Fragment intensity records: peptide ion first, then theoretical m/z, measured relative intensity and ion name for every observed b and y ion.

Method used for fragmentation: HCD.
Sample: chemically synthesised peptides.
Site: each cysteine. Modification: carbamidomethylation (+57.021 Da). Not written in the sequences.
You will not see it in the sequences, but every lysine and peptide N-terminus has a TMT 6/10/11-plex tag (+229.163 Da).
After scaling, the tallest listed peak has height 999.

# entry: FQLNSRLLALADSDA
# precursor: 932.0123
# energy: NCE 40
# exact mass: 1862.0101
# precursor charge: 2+
 ProductMz  Rel. Int.      label
================================
   205.082        290         y2
   292.114         70         y3
   377.239        929         b1
   407.141         30         y4
   478.178         20         y5
   505.297        999         b2
   544.824        130       b7^2
   591.262         20         y6
   601.366        310       b8^2
   618.381        450         b3
   636.885        310       b9^2
   693.427        130      b10^2
   728.945         70      b11^2
   732.424        420         b4
   786.459        360      b12^2
   819.456        190         b5
   829.975         30      b13^2
   887.488         90      b14^2
   975.557         40         b6
  1088.641         50         b7
  1131.600         40        y11
  1201.725         50         b8
  1272.763         60         b9
  1486.786         40        y14
  1571.911         20        b12
//

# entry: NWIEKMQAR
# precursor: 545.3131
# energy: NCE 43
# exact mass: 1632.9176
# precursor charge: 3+
 ProductMz  Rel. Int.      label
================================
   175.119        999         y1
   246.156        130         y2
   344.213        549         b1
   374.215        150         y3
   431.760        210       y5^2
   496.281         80       y6^2
   505.255        130         y4
   530.292        549         b2
   565.342        529       b5^2
   630.862        250       b6^2
   643.377        210         b3
   645.863        160       y8^2
   694.892        160       b7^2
   730.410        160       b8^2
   772.419        200         b4
   991.556        100         y6
  1104.640         60         y7
//

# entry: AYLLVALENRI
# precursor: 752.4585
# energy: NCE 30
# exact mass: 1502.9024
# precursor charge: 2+
 ProductMz  Rel. Int.      label
================================
   288.203         30         y2
   301.207        609         b1
   402.246        999         y3
   464.271        509         b2
   531.289        120         y4
   577.355        539         b3
   644.373        110         y5
   686.911        490      b10^2
   690.439        629         b4
   715.410        350         y6
   789.507        519         b5
   814.478        350         y7
   860.544        500         b6
   927.562        320         y8
   973.628        150         b7
  1040.646        230         y9
  1102.671        320         b8
  1203.710        300        y10
//

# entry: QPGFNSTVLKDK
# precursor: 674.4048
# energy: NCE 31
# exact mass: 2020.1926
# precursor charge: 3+
 ProductMz  Rel. Int.      label
================================
   358.229        490         b1
   376.276        200         y1
   424.784         20       y3^2
   481.326         40       y4^2
   491.303         60         y2
   512.303         10         b3
   530.860         30       y5^2
   581.384         20       y6^2
   624.900         20       y7^2
   659.371         40         b4
   681.922         30       y8^2
   755.456         40       y9^2
   765.956         60      b10^2
   773.414         20         b5
   783.966         30      y10^2
   823.469        200      b11^2
   832.493        999      y11^2
   848.561         40         y3
   860.446         10         b6
   961.494         20         b7
  1060.562         10         b8
  1060.713         10         y5
  1173.646         30         b9
  1248.793         10         y7
//

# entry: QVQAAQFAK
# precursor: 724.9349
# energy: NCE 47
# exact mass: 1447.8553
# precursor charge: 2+
 ProductMz  Rel. Int.      label
================================
   358.229        999         b1
   376.276        260         y1
   447.313        180         y2
   457.297        340         b2
   585.356        380         b3
   594.381        100         y3
   656.393        180         b4
   722.440         40         y4
   727.430        100         b5
   793.477         50         y5
   855.489         60         b6
   864.514         30         y6
  1002.557         20         b7
  1091.641         10         y8
//

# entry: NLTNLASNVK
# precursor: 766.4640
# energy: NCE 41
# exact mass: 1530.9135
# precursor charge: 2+
 ProductMz  Rel. Int.      label
================================
   344.213        999         b1
   376.276        719         y1
   457.297        400         b2
   475.344        180         y2
   558.345        380         b3
   589.387        150         y3
   672.388        789         b4
   676.419        260         y4
   747.456        210         y5
   785.472        300         b5
   856.509        240         b6
   860.540         90         y6
   943.541         80         b7
   974.583         90         y7
  1057.584        120         b8
  1075.631         60         y8
//

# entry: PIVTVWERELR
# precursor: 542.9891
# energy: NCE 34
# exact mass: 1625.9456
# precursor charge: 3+
 ProductMz  Rel. Int.      label
================================
   175.119        390         y1
   287.177        290       y4^2
   288.203        999         y2
   417.246         70         y3
   440.307        160         b2
   444.738         40       y6^2
   494.272         40       y7^2
   539.375        240         b3
   544.796         50       y8^2
   573.347         30         y4
   594.330         50       y9^2
   605.861        150       b8^2
   640.423        260         b4
   650.872         50      y10^2
   670.382        949       b9^2
   726.924        220      b10^2
   739.492        180         b5
   925.571         30         b6
  1054.613         40         b7
//

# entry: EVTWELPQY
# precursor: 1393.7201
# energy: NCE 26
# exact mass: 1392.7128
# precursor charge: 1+
 ProductMz  Rel. Int.      label
================================
   359.213         20         b1
   407.193         50         y3
   458.281         50         b2
   520.277         10         y4
   559.329         70         b3
   745.408         80         b4
   874.451        480         b5
   987.535        999         b6
  1084.588         30         b7
  1212.646         90         b8
//

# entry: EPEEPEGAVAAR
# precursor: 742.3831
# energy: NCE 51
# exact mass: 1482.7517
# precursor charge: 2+
 ProductMz  Rel. Int.      label
================================
   175.119        999         y1
   246.156        150         y2
   317.193        150         y3
   359.213        919         b1
   416.262         80         y4
   456.266        120         b2
   487.299         60         y5
   544.320        380         y6
   585.308        400         b3
   673.363         50         y7
   714.351        679         b4
   770.416        320         y8
   811.404         20         b5
   899.458         50         y9
   940.446         50         b6
   997.468         90         b7
  1028.501         20        y10
  1068.505         30         b8
  1125.553         60        y11
//

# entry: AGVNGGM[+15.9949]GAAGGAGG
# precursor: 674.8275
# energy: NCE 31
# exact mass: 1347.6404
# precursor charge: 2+
 ProductMz  Rel. Int.      label
================================
   133.061        391         y2
   204.098        434         y3
   261.119        217         y4
   318.141        391         y5
   389.178        434         y6
   457.297        261         b3
   571.340        521         b4
   628.362        261         b5
   685.383        739         b6
   832.418        434         b7
   889.440        608         b8
   960.477        999         b9
  1031.514        782        b10
  1088.536        304        b11
  1145.557        174        b12
//

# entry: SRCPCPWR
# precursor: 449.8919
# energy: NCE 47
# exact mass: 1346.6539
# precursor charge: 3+
 ProductMz  Rel. Int.      label
================================
   175.119        999         y1
   237.155        330       b2^2
   317.171        210       b3^2
   358.171         20       y5^2
   361.198        170         y2
   365.697         60       b4^2
   445.712         90       b5^2
   458.251        539         y3
   473.303        200         b2
   618.282        160         y4
   715.334        220         y5
   875.365         60         y6
//

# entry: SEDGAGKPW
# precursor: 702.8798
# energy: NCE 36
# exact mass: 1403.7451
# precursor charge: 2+
 ProductMz  Rel. Int.      label
================================
   205.097         20         y1
   302.150        290         y2
   317.202        140         b1
   446.245        200         b2
   552.308        879       b7^2
   561.272        999         b3
   600.835         70       b8^2
   618.293        130         b4
   659.408         60         y3
   689.330        220         b5
   716.429        170         y4
   746.352        210         b6
   844.488        599         y6
   959.515        130         y7
  1088.557         80         y8
  1103.610         80         b7
//